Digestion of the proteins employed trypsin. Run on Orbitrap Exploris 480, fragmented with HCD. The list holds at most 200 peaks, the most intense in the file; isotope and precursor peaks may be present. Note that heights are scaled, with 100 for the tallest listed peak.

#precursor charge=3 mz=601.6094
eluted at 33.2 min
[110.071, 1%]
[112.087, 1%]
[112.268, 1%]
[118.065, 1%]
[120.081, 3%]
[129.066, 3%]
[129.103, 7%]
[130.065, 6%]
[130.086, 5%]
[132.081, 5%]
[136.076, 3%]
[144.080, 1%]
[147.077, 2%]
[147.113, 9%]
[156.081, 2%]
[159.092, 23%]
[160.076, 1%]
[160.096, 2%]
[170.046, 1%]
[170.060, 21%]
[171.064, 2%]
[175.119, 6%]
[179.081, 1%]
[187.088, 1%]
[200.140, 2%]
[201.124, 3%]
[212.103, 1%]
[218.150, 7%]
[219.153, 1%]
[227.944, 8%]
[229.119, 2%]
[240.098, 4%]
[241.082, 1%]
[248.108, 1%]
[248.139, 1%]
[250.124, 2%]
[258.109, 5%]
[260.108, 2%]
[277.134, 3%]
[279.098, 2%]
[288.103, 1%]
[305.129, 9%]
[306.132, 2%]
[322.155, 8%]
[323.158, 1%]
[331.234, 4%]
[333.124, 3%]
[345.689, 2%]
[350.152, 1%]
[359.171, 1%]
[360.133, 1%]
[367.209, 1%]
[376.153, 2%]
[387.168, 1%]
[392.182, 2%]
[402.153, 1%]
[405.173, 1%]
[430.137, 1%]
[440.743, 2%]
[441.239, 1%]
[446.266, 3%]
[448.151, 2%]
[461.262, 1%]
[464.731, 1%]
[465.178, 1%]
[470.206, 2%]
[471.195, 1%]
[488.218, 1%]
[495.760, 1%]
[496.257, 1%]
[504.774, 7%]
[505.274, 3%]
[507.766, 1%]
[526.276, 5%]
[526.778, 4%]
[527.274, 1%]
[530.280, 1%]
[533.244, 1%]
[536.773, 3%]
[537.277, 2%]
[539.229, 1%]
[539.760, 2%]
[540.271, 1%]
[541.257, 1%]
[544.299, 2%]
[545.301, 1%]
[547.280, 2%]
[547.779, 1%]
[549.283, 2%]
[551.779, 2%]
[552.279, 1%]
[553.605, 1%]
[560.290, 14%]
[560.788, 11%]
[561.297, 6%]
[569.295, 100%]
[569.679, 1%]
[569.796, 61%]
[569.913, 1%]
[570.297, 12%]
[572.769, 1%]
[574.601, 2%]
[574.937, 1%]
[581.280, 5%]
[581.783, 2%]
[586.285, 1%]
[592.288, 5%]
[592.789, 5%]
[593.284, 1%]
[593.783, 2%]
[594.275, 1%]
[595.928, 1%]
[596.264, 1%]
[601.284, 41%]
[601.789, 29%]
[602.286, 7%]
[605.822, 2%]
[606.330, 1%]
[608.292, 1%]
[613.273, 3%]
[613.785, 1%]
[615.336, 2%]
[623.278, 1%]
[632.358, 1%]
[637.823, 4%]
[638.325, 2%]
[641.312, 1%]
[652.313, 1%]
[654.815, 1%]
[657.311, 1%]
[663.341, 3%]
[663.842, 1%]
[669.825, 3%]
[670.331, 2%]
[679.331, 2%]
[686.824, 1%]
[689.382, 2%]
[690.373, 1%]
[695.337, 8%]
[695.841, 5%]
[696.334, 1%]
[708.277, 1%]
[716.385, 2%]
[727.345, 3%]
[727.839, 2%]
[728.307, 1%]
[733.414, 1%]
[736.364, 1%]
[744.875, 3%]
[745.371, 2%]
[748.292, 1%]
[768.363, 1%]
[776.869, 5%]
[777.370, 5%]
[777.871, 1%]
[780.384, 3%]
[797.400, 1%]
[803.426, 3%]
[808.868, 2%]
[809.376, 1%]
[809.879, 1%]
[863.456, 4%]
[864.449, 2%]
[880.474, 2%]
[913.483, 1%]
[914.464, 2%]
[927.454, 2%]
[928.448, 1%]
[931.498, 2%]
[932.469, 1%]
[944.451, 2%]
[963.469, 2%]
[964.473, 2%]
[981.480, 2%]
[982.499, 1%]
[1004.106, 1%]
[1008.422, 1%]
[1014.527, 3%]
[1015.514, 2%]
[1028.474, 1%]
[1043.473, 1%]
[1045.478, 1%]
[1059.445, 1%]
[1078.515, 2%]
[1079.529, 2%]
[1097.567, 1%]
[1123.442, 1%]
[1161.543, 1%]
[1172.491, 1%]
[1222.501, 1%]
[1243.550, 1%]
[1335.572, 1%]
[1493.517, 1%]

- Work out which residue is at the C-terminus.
  The residue is lysine (K).

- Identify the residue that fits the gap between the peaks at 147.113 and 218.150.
  Gap of 71.037 observed, consistent with residue mass 71.037 for alanine (A).

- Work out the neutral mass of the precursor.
  Subtract 1.00728 from the m/z and multiply the result by 3: 1801.806 Da.

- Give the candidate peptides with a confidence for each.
    WYDLM[Oxidation]M[Oxidation]QNKDDLAK, very high, 99%

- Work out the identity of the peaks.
  - 129.10: y1-H2O
- 130.09: y1-NH3
- 136.08: imm. Y
- 147.11: y1
- 159.09: imm. W
- 160.10: imm. W 13C
- 200.14: y2-H2O
- 201.12: y2-NH3
- 218.15: y2
- 219.15: y2 13C
- 322.16: a2
- 323.16: a2 13C
- 331.23: y3
- 350.15: b2
- 376.15: int DLM[Oxidation]
- 392.18: int YDL
- 446.27: y4
- 465.18: b3
- 507.77: y9-CH4SO++
- 539.76: y9++
- 581.28: y10-CH4SO++
- 581.78: y10-CH4SO++ 13C
- 595.93: p-NH3+++
- 596.26: p-NH3+++ 13C
- 613.27: y10++
- 637.82: y11-CH4SO++
- 638.33: y11-CH4SO++ 13C
- 669.83: y11++
- 670.33: y11++ 13C
- 689.38: y6
- 695.34: y12-CH4SO++
- 695.84: y12-CH4SO++ 13C
- 727.35: y12++
- 776.87: y13-CH4SO++
- 777.37: y13-CH4SO++ 13C
- 777.87: y13-CH4SO++ 13C2
- 803.43: y7
- 808.87: y13++
- 809.38: y13++ 13C
- 809.88: y13++ 13C2
- 913.48: y8-H2O
- 914.46: y8-NH3
- 931.50: y8
- 1014.53: y9-CH4SO
- 1078.52: y9

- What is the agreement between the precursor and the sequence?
  Calculation gives m/z 601.6078, hence an error of +2.7 ppm.

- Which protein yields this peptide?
  Succinate-semialdehyde dehydrogenase (Aldh5a1, A0AAX6PBK3, Heterocephalus glaber), residues 106 to 119 (not unique: other genes encoding it, 1).